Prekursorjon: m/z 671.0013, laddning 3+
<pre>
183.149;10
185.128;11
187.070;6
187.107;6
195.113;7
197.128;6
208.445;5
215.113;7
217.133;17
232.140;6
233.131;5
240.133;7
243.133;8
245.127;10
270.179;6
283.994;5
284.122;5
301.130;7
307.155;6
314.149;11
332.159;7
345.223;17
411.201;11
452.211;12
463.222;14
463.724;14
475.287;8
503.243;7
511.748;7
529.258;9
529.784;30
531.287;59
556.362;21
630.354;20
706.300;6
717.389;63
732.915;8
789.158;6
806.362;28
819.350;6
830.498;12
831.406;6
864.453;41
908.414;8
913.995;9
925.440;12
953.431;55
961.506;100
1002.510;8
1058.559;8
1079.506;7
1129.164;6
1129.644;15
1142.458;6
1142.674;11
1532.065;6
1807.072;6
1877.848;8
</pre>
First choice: FMLHYNFPPFSVGEIGR (99%)
Modified residues: none | Molecular formula: C96H135N23O23S | Stretches of unproven order: F1-H4, Y5-N6, G13-E14, G16-R17
Ion assignments: 961.506 [y9] | 717.389 [y7] | 531.287 [y5] | 953.431 [b7] | 864.453 [y8] | 529.784 [y10++] | 806.362 [b6] | 630.354 [y6] | 217.133 [FP-CO internal] | 345.223 [y3] | 925.440 [a7] | 314.149 [PFS-H2O internal] | 245.127 [FP internal] | 529.258 [b4] | 243.133 [EI internal] | 1058.559 [y10] | 301.130 [HY internal] | 332.159 [PFS internal] | 215.113 [y2-NH3] | 195.113 [PP internal] | 187.107 [SV internal] | 232.140 [y2] | 187.070 [GE internal]

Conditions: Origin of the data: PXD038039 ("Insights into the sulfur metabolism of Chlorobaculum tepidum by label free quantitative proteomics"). Sample source (organism): Chlorobaculum tepidum TLS. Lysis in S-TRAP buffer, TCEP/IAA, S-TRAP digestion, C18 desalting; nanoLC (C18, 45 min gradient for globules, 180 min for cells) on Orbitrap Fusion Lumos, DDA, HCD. The sample: material: whole cell lysate; time: 20 hours post incubation. The protein sample was treated with trypsin for digestion. Ions fragmented via HCD.